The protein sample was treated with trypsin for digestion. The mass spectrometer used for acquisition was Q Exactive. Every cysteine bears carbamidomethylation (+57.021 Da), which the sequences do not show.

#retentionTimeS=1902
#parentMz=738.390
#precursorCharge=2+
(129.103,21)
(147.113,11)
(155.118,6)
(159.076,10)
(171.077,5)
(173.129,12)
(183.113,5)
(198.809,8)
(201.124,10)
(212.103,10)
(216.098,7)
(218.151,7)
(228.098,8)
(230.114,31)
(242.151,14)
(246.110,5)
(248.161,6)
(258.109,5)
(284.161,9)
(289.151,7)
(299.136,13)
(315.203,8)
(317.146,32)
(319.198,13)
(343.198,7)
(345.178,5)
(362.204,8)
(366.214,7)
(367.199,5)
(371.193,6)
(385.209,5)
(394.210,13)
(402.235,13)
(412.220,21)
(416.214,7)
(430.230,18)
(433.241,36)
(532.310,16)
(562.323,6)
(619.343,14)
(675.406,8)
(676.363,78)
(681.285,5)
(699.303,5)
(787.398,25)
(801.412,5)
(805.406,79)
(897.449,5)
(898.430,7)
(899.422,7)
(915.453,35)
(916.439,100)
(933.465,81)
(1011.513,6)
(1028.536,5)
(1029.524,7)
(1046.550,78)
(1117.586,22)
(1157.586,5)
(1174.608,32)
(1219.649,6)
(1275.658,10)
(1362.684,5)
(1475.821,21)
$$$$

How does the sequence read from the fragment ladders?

The precursor sits at m/z 738.390 with charge 2+, so the neutral mass is 1474.765 Da.

Reading from the C-terminal end, the y series starts at water plus a proton (19.018):
y1 147.113: +128.095 = K
y2 218.151: +71.038 = A
y3 319.198: +101.047 = T
y4 433.241: +114.043 = N
y5 532.310: +99.069 = V
y6 619.343: +87.033 = S
y7 676.363: +57.020 = G
y8 805.406: +129.043 = E
y9 933.465: +128.059 = Q
y10 1046.550: +113.085 = L/I
y11 1117.586: +71.036 = A
y12 1174.608: +57.022 = G
y13 1275.658: +101.050 = T
y14 1362.684: +87.026 = S
The gap from the last y ion to the whole peptide (MH+) is 113.09, which corresponds to L/I

b series, reading in from the N-terminus, initial value a proton (1.007):
b2 201.124: +200.117 = a mass that would fit L/I + S, or T + V
b? 430.230: +229.106 = a mass that would fit Q + T
b? 1157.586: +727.356 = an unassigned stretch
Beyond the last b ion, up to the whole peptide (MH+, less water): 300.18 = an unassigned stretch

Calculated mass 1474.763 Da; matched peptide LSTGAIQEGSVNTAK. Note that the steps do not separate L from I.

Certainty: very strong
Identified fragments:
- 147.11: y1+
- 218.15: y2+
- 319.20: y3+
- 433.24: y4+
- 532.31: y5+
- 619.34: y6+
- 676.36: y7+
- 805.41: y8+
- 933.47: y9+
- 1046.55: y10+
- 1117.59: y11+
- 1174.61: y12+
- 1275.66: y13+
- 1362.68: y14+
- 201.12: b2+
- 430.23: b5+
- 1157.59: b12+
- 129.10: y1-H2O+
- 416.21: y4-NH3+
- 787.40: y8-H2O+
- 915.45: y9-H2O+
- 916.44: y9-NH3+
- 1028.54: y10-H2O+
- 1029.52: y10-NH3+
- 183.11: b2-H2O+
- 284.16: b3-H2O+
- 412.22: b5-H2O+
- 173.13: a2+
- 402.24: a5+
- 159.08: internal TG
- 212.10: internal TGA-H2O
- 216.10: internal NT
- 228.10: internal STG-H2O
- 230.11: internal TGA
- 242.15: internal IQ
- 246.11: internal STG
- 258.11: internal QE
- 317.15: internal STGA
- 343.20: internal TGAI
- 371.19: internal IQE